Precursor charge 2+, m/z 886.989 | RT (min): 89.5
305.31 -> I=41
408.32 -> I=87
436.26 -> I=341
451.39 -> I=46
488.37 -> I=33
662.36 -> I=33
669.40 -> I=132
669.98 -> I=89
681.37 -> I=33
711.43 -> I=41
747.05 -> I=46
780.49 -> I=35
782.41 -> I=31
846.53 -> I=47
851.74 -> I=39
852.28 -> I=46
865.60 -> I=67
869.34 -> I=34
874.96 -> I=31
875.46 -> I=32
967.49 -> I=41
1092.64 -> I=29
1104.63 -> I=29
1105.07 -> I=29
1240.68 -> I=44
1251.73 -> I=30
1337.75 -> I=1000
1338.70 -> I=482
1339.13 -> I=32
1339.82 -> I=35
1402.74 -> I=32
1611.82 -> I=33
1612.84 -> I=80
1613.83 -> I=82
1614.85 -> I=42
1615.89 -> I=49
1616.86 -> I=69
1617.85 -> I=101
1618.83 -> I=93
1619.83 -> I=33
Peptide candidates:
1. [TMTpro]-MPPYTVVYFPVR (confidence 90%)
Modified residues: a TMTpro tag on the N-terminus | Monoisotopic mass: 1771.9656 Da | Explained intensity: 61% | Backbone bonds with an ion: 5 of 11 | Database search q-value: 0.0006 | Precursor neutral mass: 1771.963 Da
Peak assignments: 408.32 -> a1, 436.26 -> b1, 669.40 -> y11++, 681.37 -> y5, 780.49 -> y6, 1092.64 -> b7, 1240.68 -> y10, 1337.75 -> y11, 1338.70 -> y11 isotope, 1402.74 -> b9

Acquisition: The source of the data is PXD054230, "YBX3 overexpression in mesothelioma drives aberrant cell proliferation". Organism(s): Homo sapiens. Sample details: material: cultured cells; mixed conditions: mesothelioma patient-derived cell lines 7T, 8T, 13T and healthy primary control cells. Digestion protease: trypsin. For these measurements the instrument was Orbitrap Fusion Lumos and fragmentation was done by CID. Fragment m/z values are accurate only to about 0.5.